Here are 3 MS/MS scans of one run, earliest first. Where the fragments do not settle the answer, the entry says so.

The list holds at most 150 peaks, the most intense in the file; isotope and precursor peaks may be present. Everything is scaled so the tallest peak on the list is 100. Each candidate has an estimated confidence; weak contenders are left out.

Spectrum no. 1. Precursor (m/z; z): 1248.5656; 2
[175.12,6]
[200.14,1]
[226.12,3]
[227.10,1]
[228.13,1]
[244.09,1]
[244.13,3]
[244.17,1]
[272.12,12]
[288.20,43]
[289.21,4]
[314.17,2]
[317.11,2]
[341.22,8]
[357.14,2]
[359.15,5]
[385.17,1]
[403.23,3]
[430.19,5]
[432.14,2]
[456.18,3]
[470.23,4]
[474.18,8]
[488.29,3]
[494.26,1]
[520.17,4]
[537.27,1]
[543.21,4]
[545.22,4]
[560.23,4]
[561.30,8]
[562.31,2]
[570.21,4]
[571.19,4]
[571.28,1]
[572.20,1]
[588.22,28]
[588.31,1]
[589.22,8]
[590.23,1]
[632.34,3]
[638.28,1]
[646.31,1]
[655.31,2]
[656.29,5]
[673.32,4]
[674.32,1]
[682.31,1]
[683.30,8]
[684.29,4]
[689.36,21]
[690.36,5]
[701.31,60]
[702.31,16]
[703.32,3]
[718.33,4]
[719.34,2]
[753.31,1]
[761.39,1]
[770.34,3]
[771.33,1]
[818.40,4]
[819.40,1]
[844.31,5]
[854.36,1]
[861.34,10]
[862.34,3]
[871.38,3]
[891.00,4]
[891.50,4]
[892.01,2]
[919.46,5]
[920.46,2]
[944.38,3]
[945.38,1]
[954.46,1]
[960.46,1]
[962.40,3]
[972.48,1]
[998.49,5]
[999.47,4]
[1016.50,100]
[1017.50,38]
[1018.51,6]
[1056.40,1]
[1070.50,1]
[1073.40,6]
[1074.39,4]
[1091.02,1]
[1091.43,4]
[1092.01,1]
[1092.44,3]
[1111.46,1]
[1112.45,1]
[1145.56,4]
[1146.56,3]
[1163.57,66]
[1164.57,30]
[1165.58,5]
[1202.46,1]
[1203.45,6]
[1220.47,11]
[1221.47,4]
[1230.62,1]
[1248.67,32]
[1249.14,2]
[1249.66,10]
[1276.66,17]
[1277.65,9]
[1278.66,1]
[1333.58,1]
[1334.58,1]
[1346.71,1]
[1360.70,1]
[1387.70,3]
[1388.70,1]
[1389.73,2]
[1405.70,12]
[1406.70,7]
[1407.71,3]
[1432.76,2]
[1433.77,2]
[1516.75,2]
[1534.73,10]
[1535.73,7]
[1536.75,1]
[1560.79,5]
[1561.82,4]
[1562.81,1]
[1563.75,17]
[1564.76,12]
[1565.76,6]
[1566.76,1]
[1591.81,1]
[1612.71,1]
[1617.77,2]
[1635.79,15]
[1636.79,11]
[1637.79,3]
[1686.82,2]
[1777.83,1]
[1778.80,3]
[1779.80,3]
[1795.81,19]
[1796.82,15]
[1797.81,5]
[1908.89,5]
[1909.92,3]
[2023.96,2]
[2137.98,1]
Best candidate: VD(cam)SDNLC(cam)TEEIFPTEGAGTDLR
Confidence: 30%
Also possible: (cam)-VDSDNLC(cam)TEEIFPTEGAGTDLR, probability 30%; another sequence or form, probability 40%
Fragment ions (top candidate):
175.12,y1
200.14,internal NL-CO
228.13,internal NL
244.13,a2
272.12,b2
288.20,y2
289.21,y2+i
317.11,internal SDN
359.15,b3
385.17,internal PTEG
403.23,y3
430.19,internal SDNL
456.18,b4-H2O
474.18,b4
520.17,internal C(cam)TEE
560.23,a5
561.30,y5
562.31,y5+i
570.21,b5-H2O
571.19,b5-NH3
588.22,b5
632.34,y6
673.32,a6
674.32,a6+i
683.30,b6-H2O
684.29,b6-NH3
689.36,y7
690.36,y7+i
701.31,b6
702.31,b6+i
703.32,b6+2i
818.40,y8
819.40,y8+i
844.31,b7-NH3
861.34,b7
862.34,b7+i
919.46,y9
920.46,y9+i
944.38,b8-H2O
945.38,b8-H2O+i
962.40,b8
998.49,y10-H2O
999.47,y10-NH3
1016.50,y10
1017.50,y10+i
1018.51,y10+2i
1073.40,b9-H2O
1091.43,b9
1092.44,b9+i
1145.56,y11-H2O
1163.57,y11
1164.57,y11+i
1165.58,y11+2i
1202.46,b10-H2O
1203.45,b10-NH3
1220.47,b10
1221.47,b10+i
1276.66,y12
1277.65,y12+i
1278.66,y12+2i
1387.70,y13-H2O
1388.70,y13-H2O+i
1405.70,y13
1406.70,y13+i
1407.71,y13+2i
1534.73,y14
1535.73,y14+i
1536.75,y14+2i
1617.77,y15-H2O
1635.79,y15
1636.79,y15+i
1637.79,y15+2i
1777.83,y16-H2O
1778.80,y16-NH3
1779.80,y16-NH3+i
1795.81,y16
1796.82,y16+i
1797.81,y16+2i
1908.89,y17
2137.98,y19

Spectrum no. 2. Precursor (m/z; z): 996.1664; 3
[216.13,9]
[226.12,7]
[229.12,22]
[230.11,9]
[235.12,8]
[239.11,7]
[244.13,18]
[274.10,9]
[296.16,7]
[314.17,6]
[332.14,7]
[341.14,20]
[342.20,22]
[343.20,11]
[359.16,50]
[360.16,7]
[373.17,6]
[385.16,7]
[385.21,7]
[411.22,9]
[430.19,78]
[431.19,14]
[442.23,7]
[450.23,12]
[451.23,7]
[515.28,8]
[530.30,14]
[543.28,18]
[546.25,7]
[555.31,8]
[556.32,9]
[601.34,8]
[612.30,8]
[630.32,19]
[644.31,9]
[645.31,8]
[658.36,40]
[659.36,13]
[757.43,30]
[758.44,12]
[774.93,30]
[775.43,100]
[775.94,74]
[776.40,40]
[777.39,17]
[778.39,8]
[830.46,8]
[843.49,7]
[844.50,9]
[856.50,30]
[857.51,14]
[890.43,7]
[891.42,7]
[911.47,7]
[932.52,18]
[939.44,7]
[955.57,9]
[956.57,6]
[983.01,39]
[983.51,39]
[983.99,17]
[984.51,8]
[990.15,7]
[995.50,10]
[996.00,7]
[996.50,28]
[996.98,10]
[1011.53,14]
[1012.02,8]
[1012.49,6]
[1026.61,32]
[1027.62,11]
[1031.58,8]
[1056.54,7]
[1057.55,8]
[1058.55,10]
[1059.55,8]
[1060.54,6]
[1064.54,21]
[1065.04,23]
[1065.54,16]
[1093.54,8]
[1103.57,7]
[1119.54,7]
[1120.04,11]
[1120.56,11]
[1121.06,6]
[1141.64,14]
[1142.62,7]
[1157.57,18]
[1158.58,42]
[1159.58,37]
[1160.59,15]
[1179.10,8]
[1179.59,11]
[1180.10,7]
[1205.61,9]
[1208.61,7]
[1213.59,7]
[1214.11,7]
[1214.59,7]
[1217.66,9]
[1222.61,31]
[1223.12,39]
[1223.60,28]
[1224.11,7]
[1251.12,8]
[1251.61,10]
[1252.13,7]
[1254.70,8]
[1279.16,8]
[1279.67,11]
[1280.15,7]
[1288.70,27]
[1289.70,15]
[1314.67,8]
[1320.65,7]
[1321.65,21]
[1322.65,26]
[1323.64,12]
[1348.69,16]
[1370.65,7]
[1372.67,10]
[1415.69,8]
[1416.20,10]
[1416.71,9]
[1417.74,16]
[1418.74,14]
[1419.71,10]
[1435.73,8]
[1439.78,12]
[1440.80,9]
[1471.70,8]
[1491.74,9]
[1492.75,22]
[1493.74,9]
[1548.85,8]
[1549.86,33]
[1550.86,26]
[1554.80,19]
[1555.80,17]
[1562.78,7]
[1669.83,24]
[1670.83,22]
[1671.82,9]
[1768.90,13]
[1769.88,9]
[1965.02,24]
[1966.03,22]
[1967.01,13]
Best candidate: (cam)-VSDAISTQYPVVDHEFDAVVVGAGGAGLR
Confidence: 75%
Also possible: another sequence or form, probability 25%
Fragment ions:
216.13,a2
226.12,b2-H2O
230.11,internal TQ
244.13,b2
314.17,internal VVD
341.14,b3-H2O
359.16,b3
360.16,b3+i
385.21,internal DAVV
411.22,internal PVVD
430.19,b4
431.19,b4+i
451.23,internal VVDH
515.28,a5
530.30,y6
543.28,b5
601.34,y7
612.30,b6-H2O
630.32,b6
658.36,y8
659.36,y8+i
757.43,y9
758.44,y9+i
856.50,y10
857.51,y10+i
955.57,y11
956.57,y11+i
983.01,y20^2
983.51,y20^2+i
1026.61,y12
1064.54,y21^2
1065.04,y21^2+i
1065.54,y21^2+2i
1119.54,b10
1141.64,y13
1179.10,y23^2
1179.59,y23^2+i
1180.10,y23^2+2i
1222.61,y24^2
1223.12,y24^2+i
1279.16,y25^2
1279.67,y25^2+i
1288.70,y14
1289.70,y14+i
1314.67,y26^2
1321.65,b26^2
1415.69,y28^2
1416.20,y28^2+i
1416.71,y28^2+2i
1417.74,y15
1418.74,y15+i
1554.80,y16
1555.80,y16+i
1669.83,y17
1670.83,y17+i
1671.82,y17+2i
1768.90,y18
1965.02,y20
1966.03,y20+i

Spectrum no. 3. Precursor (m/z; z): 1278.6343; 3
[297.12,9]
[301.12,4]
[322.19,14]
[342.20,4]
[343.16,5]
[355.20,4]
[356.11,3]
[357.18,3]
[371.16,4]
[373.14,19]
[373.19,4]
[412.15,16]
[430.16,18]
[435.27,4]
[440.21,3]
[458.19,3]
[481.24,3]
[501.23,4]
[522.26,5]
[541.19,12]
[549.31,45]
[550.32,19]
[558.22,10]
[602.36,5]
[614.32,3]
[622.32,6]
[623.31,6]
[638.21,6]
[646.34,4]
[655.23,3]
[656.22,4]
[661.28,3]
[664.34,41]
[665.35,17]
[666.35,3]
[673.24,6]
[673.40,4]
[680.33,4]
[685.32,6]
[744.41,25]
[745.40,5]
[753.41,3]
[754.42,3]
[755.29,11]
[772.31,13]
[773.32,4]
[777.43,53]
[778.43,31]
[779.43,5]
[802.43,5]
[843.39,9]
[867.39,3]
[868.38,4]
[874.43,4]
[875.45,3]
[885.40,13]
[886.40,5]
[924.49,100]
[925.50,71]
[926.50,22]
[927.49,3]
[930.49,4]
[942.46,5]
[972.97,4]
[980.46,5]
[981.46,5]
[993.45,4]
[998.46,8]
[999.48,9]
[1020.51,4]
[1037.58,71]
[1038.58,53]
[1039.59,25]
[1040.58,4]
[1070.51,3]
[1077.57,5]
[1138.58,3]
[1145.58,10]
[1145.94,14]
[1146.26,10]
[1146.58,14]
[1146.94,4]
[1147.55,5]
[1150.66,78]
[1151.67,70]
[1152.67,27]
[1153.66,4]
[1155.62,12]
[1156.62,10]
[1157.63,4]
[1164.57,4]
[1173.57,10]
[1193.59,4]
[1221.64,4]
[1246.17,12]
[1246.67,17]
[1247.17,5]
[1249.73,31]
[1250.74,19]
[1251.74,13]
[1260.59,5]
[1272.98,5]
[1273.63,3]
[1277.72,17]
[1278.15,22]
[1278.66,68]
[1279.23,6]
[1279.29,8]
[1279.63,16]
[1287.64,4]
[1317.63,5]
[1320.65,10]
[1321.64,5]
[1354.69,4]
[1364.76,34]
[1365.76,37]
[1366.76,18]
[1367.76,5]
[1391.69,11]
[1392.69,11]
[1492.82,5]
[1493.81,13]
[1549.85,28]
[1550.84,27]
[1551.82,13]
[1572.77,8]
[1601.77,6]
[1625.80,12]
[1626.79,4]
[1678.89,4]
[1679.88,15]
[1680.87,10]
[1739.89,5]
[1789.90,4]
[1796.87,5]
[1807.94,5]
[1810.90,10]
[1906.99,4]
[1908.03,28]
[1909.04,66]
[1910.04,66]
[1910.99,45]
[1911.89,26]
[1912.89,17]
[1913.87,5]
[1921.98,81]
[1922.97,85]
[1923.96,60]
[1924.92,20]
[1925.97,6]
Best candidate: GLMAIDC(cam)PYTGIVNYQQVALSFAQDFQEAGGSILR as its M+1 isotope
Confidence: 60%
Also possible: another sequence or form, probability 40%
Fragment ions:
373.19,b4
602.36,y6
673.40,y7
802.43,y8
930.49,y9
1077.57,y10
1164.57,y21^2
1320.65,y12
1391.69,b13
1392.69,b13+i
1625.80,y15
1626.79,y15+i
1796.87,b16
1924.92,b17

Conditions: This one is from Mus musculus. Experimental condition: genotype: wild type. Enzyme used for proteolysis: trypsin. How were the spectra acquired? On Q Exactive Plus, using HCD.